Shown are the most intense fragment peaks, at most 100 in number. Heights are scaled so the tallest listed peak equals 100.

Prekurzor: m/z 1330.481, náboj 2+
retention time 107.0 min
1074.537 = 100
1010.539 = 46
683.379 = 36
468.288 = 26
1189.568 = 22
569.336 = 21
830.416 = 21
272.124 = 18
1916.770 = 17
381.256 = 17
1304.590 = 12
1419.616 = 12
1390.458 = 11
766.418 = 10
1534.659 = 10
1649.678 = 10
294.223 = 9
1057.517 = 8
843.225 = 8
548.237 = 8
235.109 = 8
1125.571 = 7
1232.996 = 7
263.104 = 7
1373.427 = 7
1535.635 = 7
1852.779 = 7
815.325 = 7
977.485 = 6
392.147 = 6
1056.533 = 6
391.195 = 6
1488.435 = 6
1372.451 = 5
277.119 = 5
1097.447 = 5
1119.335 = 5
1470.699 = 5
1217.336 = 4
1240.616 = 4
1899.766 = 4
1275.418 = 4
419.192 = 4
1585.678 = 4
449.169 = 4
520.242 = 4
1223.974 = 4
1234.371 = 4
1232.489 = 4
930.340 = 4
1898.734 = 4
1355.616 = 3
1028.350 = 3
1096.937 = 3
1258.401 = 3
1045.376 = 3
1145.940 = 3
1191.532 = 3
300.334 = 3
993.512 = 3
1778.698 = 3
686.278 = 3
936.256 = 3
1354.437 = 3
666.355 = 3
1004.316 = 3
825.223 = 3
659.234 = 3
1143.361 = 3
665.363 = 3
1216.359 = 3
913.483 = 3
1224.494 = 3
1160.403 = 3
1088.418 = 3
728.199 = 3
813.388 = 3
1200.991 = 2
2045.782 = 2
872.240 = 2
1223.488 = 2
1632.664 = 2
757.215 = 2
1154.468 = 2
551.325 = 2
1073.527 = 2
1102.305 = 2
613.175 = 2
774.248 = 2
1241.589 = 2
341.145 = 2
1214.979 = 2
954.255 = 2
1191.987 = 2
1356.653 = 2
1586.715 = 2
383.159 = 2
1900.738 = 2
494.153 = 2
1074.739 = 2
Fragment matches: {"1074.537": "y9", "1010.539": "y9-CH4SO", "683.379": "y6", "468.288": "y4", "1189.568": "y10", "569.336": "y5", "830.416": "y7", "272.124": "b3", "381.256": "y3", "1304.590": "y11", "1419.616": "y12", "766.418": "y7-CH4SO", "1649.678": "y14", "294.223": "y2", "1057.517": "y9-NH3", "548.237": "b5", "235.109": "int. DF-CO", "1125.571": "y10-CH4SO", "263.104": "int. DF", "977.485": "y8", "392.147": "int. DFE", "1056.533": "y9-H2O", "391.195": "a4", "1488.435": "b13-H3PO4", "277.119": "int. FE", "419.192": "b4", "1585.678": "y14-CH4SO", "520.242": "a5", "1355.616": "y12-CH4SO", "1778.698": "y15", "666.355": "y6-NH3", "1143.361": "b10-H3PO4", "665.363": "y6-H2O", "913.483": "y8-CH4SO", "813.388": "y7-NH3", "551.325": "y5-H2O"}
Shortlist:
  GVDFES[Phospho]S[Phospho]EDDDDDPFM[Oxidation]NTSSLR[Label:13C(6)]: 0.99
PTMs: phosphorylation on S6, phosphorylation on S7, oxidation on M16 and a heavy SILAC label on R22
Explained intensity: 66%
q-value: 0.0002
Protein: Double-strand break repair protein MRE11 (MRE11, P49959)
Protein positions: 683-704
Organism: Homo sapiens

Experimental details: The sample is from Homo sapiens. Sample details: strain: Jurkat (CD22BBz CAR clone) co-incubated with NALM6; material: cells; time: 15 min co-incubation; extract: phosphopeptides (TiO2 and Fe-NTA enrichment); fraction: high pH fraction 11. Proteins were cut into peptides with trypsin. Which instrument and fragmentation? Q Exactive HF-X and HCD.